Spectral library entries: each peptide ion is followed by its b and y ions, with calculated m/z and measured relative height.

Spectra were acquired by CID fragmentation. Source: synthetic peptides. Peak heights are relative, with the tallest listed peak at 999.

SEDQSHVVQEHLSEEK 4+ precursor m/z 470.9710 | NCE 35
147.113 [2] (y1+)
203.103 [1] (y3++)
217.082 [58] (b2+)
276.155 [38] (y2+)
303.161 [1] (y5++)
332.109 [6] (b3+)
333.830 [2] (y8+++)
342.633 [5] (b6++)
366.852 [1] (y9+++)
371.690 [4] (y6++)
392.167 [4] (b7++)
399.875 [2] (y10+++)
405.198 [2] (y3+)
426.190 [10] (b11+++)
436.211 [4] (y7++)
445.561 [3] (y11+++)
460.167 [10] (b4+)
463.885 [3] (b12+++)
474.572 [2] (y12+++)
492.230 [15] (y4+)
500.241 [4] (y8++)
505.731 [2] (b9++)
517.258 [33] (y13+++)
535.909 [24] (b14+++)
547.199 [1] (b5+)
549.775 [65] (y9++)
555.601 [999] (y14+++)
570.252 [2] (b10++)
578.924 [4] (b15+++)
598.615 [89] (y15+++)
605.314 [9] (y5+)
638.781 [6] (b11++)
667.839 [8] (y11++)
684.258 [1] (b6+)
695.323 [52] (b12++)
711.355 [17] (y12++)
738.839 [4] (b13++)
742.373 [3] (y6+)
783.327 [1] (b7+)
803.361 [6] (b14++)
871.416 [2] (y7+)
882.395 [1] (b8+)
999.474 [1] (y8+)
1010.454 [1] (b9+)
1098.543 [1] (y9+)
1139.496 [1] (b10+)
1197.611 [1] (y10+)

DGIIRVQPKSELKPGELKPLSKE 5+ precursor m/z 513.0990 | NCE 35
148.060 [48] (y1+)
173.056 [48] (b2+)
182.097 [9] (y3++)
272.173 [30] (y7+++)
276.155 [58] (y2+)
278.166 [54] (b5++)
286.140 [135] (b3+)
287.166 [483] (y5++)
315.187 [5] (y8+++)
334.194 [30] (y9+++)
336.538 [15] (b9+++)
351.213 [37] (y6++)
363.187 [98] (y3+)
366.545 [729] (y10+++)
391.730 [122] (b7++)
399.224 [128] (b4+)
407.755 [330] (y7++)
409.243 [46] (y11+++)
440.256 [118] (b8++)
446.258 [26] (b12+++)
446.938 [436] (y12+++)
472.277 [253] (y8++)
476.271 [280] (y4+)
488.956 [149] (b13+++)
500.787 [667] (y9++)
504.303 [999] (b9++)
518.963 [47] (y14+++)
521.307 [35] (b14+++)
540.314 [152] (b15+++)
547.819 [129] (b10++)
549.314 [652] (y10++)
555.325 [288] (b5+)
561.661 [206] (y15+++)
573.324 [869] (y5+)
583.328 [499] (b16+++)
594.012 [428] (y16+++)
612.341 [954] (b11++)
621.023 [367] (b17+++)
636.698 [38] (y17+++)
654.393 [202] (b6+)
663.721 [613] (b18+++)
668.883 [158] (b12++)
669.721 [188] (y18+++)
669.903 [188] (y12++)
696.072 [345] (b19+++)
701.419 [77] (y6+)
732.930 [531] (b13++)
734.424 [198] (y13++)
759.449 [11] (y20+++)
762.778 [23] (b21+++)
777.940 [53] (y14++)
781.457 [22] (b14++)
782.452 [343] (b7+)
805.476 [18] (b22+++)
814.503 [35] (y7+)
841.988 [29] (y15++)
874.489 [27] (b16++)
879.505 [65] (b8+)
890.514 [13] (y16++)
931.031 [57] (b17++)
943.546 [3] (y8+)
1000.567 [15] (y9+)
1007.600 [23] (b9+)
1043.605 [2] (b19++)
1082.128 [7] (y19++)
1097.620 [13] (y10+)
1223.674 [1] (b11+)
1223.723 [1] (y22++)
1336.758 [4] (b12+)

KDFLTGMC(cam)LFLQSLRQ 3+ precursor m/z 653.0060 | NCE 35
196.102 [1] (b3++)
244.129 [10] (b2+)
252.150 [2] (y4++)
303.168 [59] (b5++)
303.178 [59] (y2+)
316.180 [11] (y5++)
372.722 [15] (y6++)
391.198 [8] (b3+)
397.199 [4] (b7++)
416.262 [59] (y3+)
446.256 [17] (y7++)
477.215 [11] (b8++)
503.294 [118] (y4+)
504.282 [52] (b4+)
533.757 [31] (b9++)
582.813 [25] (y9++)
605.329 [22] (b5+)
607.291 [60] (b10++)
631.352 [188] (y5+)
648.334 [1] (y10++)
662.351 [15] (b6+)
663.833 [20] (b11++)
676.844 [7] (y11++)
727.862 [67] (b12++)
744.436 [63] (y6+)
771.378 [82] (b13++)
793.391 [21] (b7+)
827.920 [53] (b14++)
857.444 [25] (y14++)
891.505 [38] (y7+)
905.971 [999] (b15++)
953.422 [11] (b8+)
1004.589 [7] (y8+)
1066.506 [25] (b9+)
1164.619 [2] (y9+)
1213.574 [21] (b10+)
1326.658 [11] (b11+)
1541.749 [1] (b13+)
1654.833 [1] (b14+)

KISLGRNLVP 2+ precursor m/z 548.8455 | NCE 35
215.139 [6] (y2+)
242.186 [8] (b2+)
250.166 [1] (b5++)
328.198 [2] (y6++)
328.216 [2] (b6++)
328.223 [2] (y3+)
329.218 [3] (b3+)
385.238 [4] (b7++)
428.256 [6] (y8++)
441.780 [18] (b8++)
442.266 [16] (y4+)
442.302 [16] (b4+)
491.314 [999] (b9++)
499.324 [16] (b5+)
598.367 [5] (y5+)
655.389 [22] (y6+)
655.425 [22] (b6+)
768.473 [8] (y7+)
769.468 [8] (b7+)
855.505 [54] (y8+)
882.552 [15] (b8+)
968.589 [29] (y9+)
981.620 [78] (b9+)

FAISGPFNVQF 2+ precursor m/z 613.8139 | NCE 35
219.113 [187] (b2+)
294.145 [349] (y2+)
332.197 [440] (b3+)
393.213 [238] (y3+)
419.229 [285] (b4+)
476.250 [170] (b5+)
507.256 [245] (y4+)
573.303 [38] (b6+)
654.325 [18] (y5+)
720.372 [344] (b7+)
751.377 [201] (y6+)
808.399 [427] (y7+)
834.414 [464] (b8+)
895.431 [862] (y8+)
933.483 [715] (b9+)
1008.515 [24] (y9+)
1061.542 [999] (b10+)
1079.552 [8] (y10+)

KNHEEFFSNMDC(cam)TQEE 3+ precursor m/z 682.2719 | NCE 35
243.145 [6] (b2+)
255.127 [6] (b4++)
277.103 [52] (y2+)
319.648 [10] (b5++)
380.204 [9] (b3+)
393.182 [32] (b6++)
405.162 [19] (y3+)
466.717 [102] (b7++)
506.209 [20] (y4+)
509.247 [18] (b4+)
510.233 [69] (b8++)
567.254 [66] (b9++)
632.774 [430] (b10++)
638.289 [59] (b5+)
666.240 [40] (y5+)
690.288 [28] (b11++)
770.303 [137] (b12++)
781.267 [44] (y6+)
785.358 [24] (b6+)
820.827 [198] (b13++)
884.856 [999] (b14++)
901.835 [14] (y14++)
912.307 [19] (y7+)
932.426 [27] (b7+)
949.378 [933] (b15++)
958.857 [63] (y15++)
1019.458 [5] (b8+)
1026.350 [22] (y8+)
1113.382 [37] (y9+)
1133.501 [4] (b9+)
1260.451 [45] (y10+)
1264.542 [2] (b10+)
1407.519 [1] (y11+)
1640.647 [1] (b13+)
1665.604 [1] (y13+)

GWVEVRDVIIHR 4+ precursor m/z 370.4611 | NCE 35
142.425 [1] (y3+++)
156.593 [10] (y2++)
175.119 [28] (y1+)
180.120 [1] (y4+++)
213.135 [60] (y3++)
213.143 [60] (y5+++)
244.108 [999] (b2+)
269.677 [28] (y4++)
303.519 [14] (y7+++)
312.178 [80] (y2+)
319.211 [102] (y5++)
343.176 [88] (b3+)
376.724 [8] (y6++)
412.579 [65] (y10+++)
425.262 [214] (y3+)
454.775 [23] (y7++)
471.246 [63] (b8++)
472.219 [35] (b4+)
474.605 [31] (y11+++)
504.309 [164] (y8++)
527.788 [13] (b9++)
538.346 [42] (y4+)
568.830 [65] (y9++)
571.287 [6] (b5+)
584.330 [3] (b10++)
618.365 [9] (y10++)
637.414 [2] (y5+)
652.859 [1] (b11++)
711.404 [1] (y11++)
727.389 [1] (b6+)
752.441 [1] (y6+)
842.416 [1] (b7+)
941.484 [1] (b8+)
1054.568 [1] (b9+)

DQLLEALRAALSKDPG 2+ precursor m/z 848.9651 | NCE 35
244.093 [4] (b2+)
288.119 [6] (y3+)
357.177 [14] (b3+)
416.214 [5] (y4+)
470.261 [6] (b4+)
470.267 [6] (b8++)
503.246 [14] (y5+)
505.785 [2] (b9++)
514.298 [1] (y10++)
541.304 [4] (b10++)
549.817 [1] (y11++)
597.846 [2] (b11++)
599.304 [4] (b5+)
614.338 [2] (y12++)
616.330 [7] (y6+)
641.362 [13] (b12++)
670.341 [9] (b6+)
687.367 [6] (y7+)
705.409 [55] (b13++)
727.422 [12] (y14++)
758.404 [4] (y8+)
762.923 [999] (b14++)
783.425 [8] (b7+)
791.452 [41] (y15++)
811.449 [20] (b15++)
914.505 [12] (y9+)
939.526 [22] (b8+)
1010.563 [13] (b9+)
1027.589 [8] (y10+)
1081.600 [52] (b10+)
1098.627 [14] (y11+)
1194.684 [96] (b11+)
1227.669 [13] (y12+)
1281.716 [37] (b12+)
1340.753 [5] (y13+)
1409.811 [26] (b13+)
1453.837 [2] (y14+)
1524.838 [25] (b14+)

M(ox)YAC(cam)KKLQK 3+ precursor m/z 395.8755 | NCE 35
138.089 [29] (y2++)
147.113 [62] (y1+)
194.631 [2] (y3++)
258.679 [61] (y4++)
275.171 [13] (y2+)
311.106 [71] (b2+)
335.638 [25] (b5++)
382.143 [39] (b3+)
388.255 [160] (y3+)
402.742 [32] (y6++)
438.260 [999] (y7++)
456.228 [48] (b7++)
516.350 [58] (y4+)
519.792 [470] (y8++)
542.174 [28] (b4+)
644.445 [13] (y5+)
670.269 [10] (b5+)
798.364 [4] (b6+)
804.476 [4] (y6+)
875.513 [2] (y7+)
911.448 [9] (b7+)

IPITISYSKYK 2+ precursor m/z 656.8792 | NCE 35
211.144 [43] (b2+)
310.176 [36] (y2+)
324.228 [22] (b3+)
344.687 [2] (y5++)
388.203 [2] (y6++)
425.276 [51] (b4+)
438.271 [17] (y3+)
444.745 [4] (y7++)
495.269 [28] (y8++)
502.295 [3] (b9++)
525.303 [40] (y4+)
538.360 [25] (b5+)
551.811 [79] (y9++)
583.826 [13] (b10++)
600.337 [999] (y10++)
625.392 [33] (b6+)
688.366 [55] (y5+)
775.398 [245] (y6+)
788.455 [5] (b7+)
875.487 [7] (b8+)
888.483 [141] (y7+)
989.530 [290] (y8+)
1003.582 [32] (b9+)
1102.614 [131] (y9+)
1166.646 [40] (b10+)
1199.667 [34] (y10+)

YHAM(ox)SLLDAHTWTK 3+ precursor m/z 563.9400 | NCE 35
248.160 [29] (y2+)
260.105 [10] (b4++)
268.147 [7] (y4++)
301.130 [391] (b2+)
303.621 [20] (b5++)
336.677 [98] (y5++)
360.163 [28] (b6++)
372.167 [327] (b3+)
372.195 [327] (y6++)
416.705 [18] (b7++)
429.709 [67] (y7++)
434.240 [48] (y3+)
474.218 [34] (b8++)
486.251 [69] (y8++)
509.737 [490] (b9++)
519.202 [49] (b4+)
535.287 [181] (y4+)
542.793 [689] (y9++)
578.266 [33] (b10++)
586.309 [61] (y10++)
606.234 [50] (b5+)
628.790 [71] (b11++)
659.827 [76] (y11++)
672.346 [105] (y5+)
695.345 [999] (y12++)
719.318 [105] (b6+)
743.383 [65] (y6+)
763.875 [117] (y13++)
772.354 [79] (b13++)
832.402 [32] (b7+)
858.410 [150] (y7+)
947.429 [119] (b8+)
971.495 [74] (y8+)
1018.466 [34] (b9+)
1084.579 [8] (y9+)

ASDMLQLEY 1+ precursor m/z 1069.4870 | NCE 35
311.124 [1] (y2+)
405.144 [12] (b4+)
424.208 [9] (y3+)
518.228 [78] (b5+)
552.266 [65] (y4+)
646.286 [191] (b6+)
665.350 [26] (y5+)
759.371 [457] (b7+)
796.391 [12] (y6+)
888.413 [999] (b8+)
911.418 [9] (y7+)
998.450 [1] (y8+)

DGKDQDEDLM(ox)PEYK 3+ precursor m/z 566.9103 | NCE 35
173.056 [3] (b2+)
220.113 [1] (y3++)
268.639 [46] (y4++)
272.622 [4] (b5++)
301.151 [26] (b3+)
310.176 [85] (y2+)
330.135 [38] (b6++)
342.157 [77] (y5++)
394.656 [140] (b7++)
398.699 [160] (y6++)
416.178 [21] (b4+)
439.219 [9] (y3+)
452.170 [156] (b8++)
456.213 [56] (y7++)
508.712 [156] (b9++)
520.734 [23] (y8++)
536.271 [999] (y4+)
544.236 [59] (b5+)
578.247 [11] (y9++)
582.230 [510] (b10++)
630.756 [2] (b11++)
642.277 [20] (y10++)
659.263 [70] (b6+)
683.307 [422] (y5+)
695.277 [83] (b12++)
699.790 [14] (y11++)
763.838 [18] (y12++)
776.809 [128] (b13++)
788.306 [76] (b7+)
792.348 [5] (y13++)
796.391 [128] (y6+)
903.333 [158] (b8+)
911.418 [158] (y7+)
1016.417 [40] (b9+)
1040.460 [9] (y8+)
1155.487 [1] (y9+)
1163.452 [23] (b10+)
1389.547 [1] (b12+)